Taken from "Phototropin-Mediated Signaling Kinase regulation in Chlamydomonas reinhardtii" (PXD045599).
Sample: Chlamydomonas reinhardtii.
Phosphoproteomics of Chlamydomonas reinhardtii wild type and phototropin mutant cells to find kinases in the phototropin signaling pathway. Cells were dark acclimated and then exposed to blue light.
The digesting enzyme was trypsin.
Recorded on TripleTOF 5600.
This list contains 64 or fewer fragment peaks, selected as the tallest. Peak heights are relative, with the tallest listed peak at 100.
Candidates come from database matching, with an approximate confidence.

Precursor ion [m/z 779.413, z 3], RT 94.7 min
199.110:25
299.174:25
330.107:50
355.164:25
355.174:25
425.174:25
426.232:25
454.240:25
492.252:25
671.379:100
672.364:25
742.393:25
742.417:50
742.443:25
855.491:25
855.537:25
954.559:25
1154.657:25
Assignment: EM(+15.99)ASTLLSGLYAEVIAPEQVAK [possible, 60%]
Assigned peaks:
199.110:25 [unknown]
299.174:25 [internal QVA]
330.107:50 [b3-H2O+]
355.164:25 [internal PEQ]
355.174:25 [unknown]
425.174:25 [unknown]
426.232:25 [unknown]
454.240:25 [unknown]
492.252:25 [unknown]
671.379:100 [y6+]
672.364:25 [unknown]
742.393:25 [unknown]
742.417:50 [y7+]
742.443:25 [unknown]
855.491:25 [y8+]
855.537:25 [unknown]
954.559:25 [y9+]
1154.657:25 [y11+]